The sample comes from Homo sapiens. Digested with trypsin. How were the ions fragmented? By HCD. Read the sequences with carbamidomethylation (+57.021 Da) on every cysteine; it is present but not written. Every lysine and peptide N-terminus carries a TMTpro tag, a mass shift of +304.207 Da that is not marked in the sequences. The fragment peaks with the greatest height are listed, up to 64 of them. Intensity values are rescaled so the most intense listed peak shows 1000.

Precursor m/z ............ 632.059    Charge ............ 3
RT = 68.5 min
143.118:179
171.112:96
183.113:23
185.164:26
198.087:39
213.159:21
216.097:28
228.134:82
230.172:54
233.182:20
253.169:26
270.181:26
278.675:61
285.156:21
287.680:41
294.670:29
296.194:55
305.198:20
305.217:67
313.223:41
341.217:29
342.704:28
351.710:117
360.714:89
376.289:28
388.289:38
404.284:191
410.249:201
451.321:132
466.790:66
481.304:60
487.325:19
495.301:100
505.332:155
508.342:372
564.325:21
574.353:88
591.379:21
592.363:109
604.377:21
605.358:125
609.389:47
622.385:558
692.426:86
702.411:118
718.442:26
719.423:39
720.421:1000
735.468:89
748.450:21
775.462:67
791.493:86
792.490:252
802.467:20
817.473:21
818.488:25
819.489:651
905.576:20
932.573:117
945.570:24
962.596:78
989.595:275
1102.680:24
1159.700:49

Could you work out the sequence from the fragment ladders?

The precursor sits at m/z 632.059 with charge 3+, so the neutral mass is 1893.155 Da.

From a start of water plus a proton (19.018), the y ions read from the C-terminal end:
y1 451.321: +432.303 = K(+304.21)
y2 508.342: +57.021 = G
y3 622.385: +114.043 = N
y4 735.468: +113.083 = L/I
y5 792.490: +57.022 = G
y6 905.576: +113.086 = L/I
y7 962.596: +57.020 = G
From the last y ion up to MH+: 931.57 = a gap that this step does not resolve

b ladder, read from the N-terminal end, beginning with a proton (1.007):
b1 404.284: +403.277 = V with the terminal +304.21
b2 505.332: +101.048 = T
b3 592.363: +87.031 = S
b4 720.421: +128.058 = Q
b5 819.489: +99.068 = V
b6 932.573: +113.084 = L/I
b7 989.595: +57.022 = G
b8 1102.680: +113.085 = L/I
b9 1159.700: +57.020 = G

The match is VTSQVLGLGINGK (calculated mass 1893.154 Da). Note that the steps do not separate L from I.

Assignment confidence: 99%
Peak annotations: int(LG-28) = 143.118; int(LG) = 171.112; int(VL-28) = 185.164; int(SQ-18) = 198.087; int(VL) = 213.159; int(SQ) = 216.097; int(QV) = 228.134; int(VLG) = 270.181; int(GIN) = 285.156; cleaved tag = 305.217; int(QVL) = 341.217; a1 = 376.289; b1 = 404.284; y1 = 451.321; b2-18 = 487.325; b2 = 505.332; y2 = 508.342; b3-18 = 574.353; b3 = 592.363; y3-18 = 604.377; y3-17 = 605.358; y3 = 622.385; a4 = 692.426; b4-18 = 702.411; y4-17 = 718.442; b4 = 720.421; y4 = 735.468; y5-17 = 775.462; a5 = 791.493; y5 = 792.490; b5-17 = 802.467; b5 = 819.489; y6 = 905.576; b6 = 932.573; y7-17 = 945.570; y7 = 962.596; b7 = 989.595; b8 = 1102.680; b9 = 1159.700